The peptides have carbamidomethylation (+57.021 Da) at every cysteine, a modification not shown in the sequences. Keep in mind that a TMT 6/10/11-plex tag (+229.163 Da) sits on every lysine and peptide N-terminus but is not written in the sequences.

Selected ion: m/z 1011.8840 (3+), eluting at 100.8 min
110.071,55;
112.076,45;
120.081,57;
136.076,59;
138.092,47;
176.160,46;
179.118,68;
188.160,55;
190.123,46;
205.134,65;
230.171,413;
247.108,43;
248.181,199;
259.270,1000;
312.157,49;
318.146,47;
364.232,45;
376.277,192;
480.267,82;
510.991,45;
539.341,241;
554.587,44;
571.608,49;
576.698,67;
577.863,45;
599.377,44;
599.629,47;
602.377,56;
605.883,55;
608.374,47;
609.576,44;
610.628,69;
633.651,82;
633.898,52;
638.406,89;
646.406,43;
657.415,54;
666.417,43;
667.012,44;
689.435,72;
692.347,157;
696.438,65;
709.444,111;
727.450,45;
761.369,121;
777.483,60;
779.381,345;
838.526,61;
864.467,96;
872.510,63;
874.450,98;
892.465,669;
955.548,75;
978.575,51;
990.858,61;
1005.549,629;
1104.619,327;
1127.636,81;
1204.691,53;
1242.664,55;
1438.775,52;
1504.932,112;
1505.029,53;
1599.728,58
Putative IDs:
* YSPDSIIVVLTNPVDAM[Oxidation]TYAVYK	0.99
Modified residues: oxidation on M17
Molecular formula: C134[13C]8H223N27[15N]2O41S
Error: +3.8 ppm
Matched intensity: 54%
Cleavages seen: 11 of 22
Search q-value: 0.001
Source protein: Malate dehydrogenase (mdh, P49814)
Position in protein: 114-136
Neutral mass: 3032.630 Da
Residues whose order the peaks leave open: Y1-S2, P3-D4, V9-T18
Identified fragments:
| m/z | ion |
|---|---|
| 136.076 | imm(Y) |
| 230.171 | tag ion |
| 312.157 | PVD internal |
| 376.277 | y1 |
| 480.267 | b2 |
| 539.341 | y2 |
| 638.406 | y3 |
| 692.347 | b4 |
| 709.444 | y4 |
| 761.369 | b5-H2O |
| 779.381 | b5 |
| 864.467 | a6 |
| 872.510 | y5 |
| 874.450 | b6-H2O |
| 892.465 | b6 |
| 955.548 | y6-H2O |
| 1005.549 | b7 |
| 1104.619 | b8 |
| 1127.636 | y8-CH4SO |
| 1242.664 | y9-CH4SO |
| 1438.775 | y11-CH4SO |

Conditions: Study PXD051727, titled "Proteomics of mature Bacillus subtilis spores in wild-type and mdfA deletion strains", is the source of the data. The material is from Bacillus subtilis PY79. Experimental condition: strain: PY79; material: mature spores; extract: high pH reversed-phase peptide fraction; fraction: 7. The enzyme used for digestion was trypsin. Data were collected on Orbitrap Fusion.